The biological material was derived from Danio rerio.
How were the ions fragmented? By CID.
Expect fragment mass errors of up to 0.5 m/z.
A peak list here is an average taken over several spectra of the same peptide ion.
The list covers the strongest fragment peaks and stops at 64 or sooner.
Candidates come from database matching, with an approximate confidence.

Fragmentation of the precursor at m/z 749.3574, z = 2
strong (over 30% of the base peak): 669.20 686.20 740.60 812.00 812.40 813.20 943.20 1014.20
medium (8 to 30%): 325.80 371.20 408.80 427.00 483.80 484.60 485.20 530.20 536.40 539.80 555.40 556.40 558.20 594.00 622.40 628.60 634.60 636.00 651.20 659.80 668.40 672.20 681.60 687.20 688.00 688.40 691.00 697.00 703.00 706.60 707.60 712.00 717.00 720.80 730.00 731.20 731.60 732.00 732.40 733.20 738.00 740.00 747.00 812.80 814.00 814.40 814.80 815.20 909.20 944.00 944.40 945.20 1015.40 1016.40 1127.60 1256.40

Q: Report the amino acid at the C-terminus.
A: K, that is, lysine.

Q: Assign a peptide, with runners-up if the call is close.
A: {"LQEIAMPSNM(+15.99)YGK": "99%"}

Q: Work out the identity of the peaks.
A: y7 at 812.00 | y8 at 943.20 | b6 at 686.20 | y9 at 1014.20 | p-H2O(2+) at 740.60 | b6-NH3 at 669.20 | b6 isotope at 687.20 | b3 at 371.20 | y11 at 1256.40

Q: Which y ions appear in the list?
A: y7, y8, y9 and y11.

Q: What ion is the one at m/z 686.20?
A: The peak at m/z 686.20 comes from b6, that is, the first 6 residues (LQEIAM), charge 1+.

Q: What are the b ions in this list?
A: b3 and b6.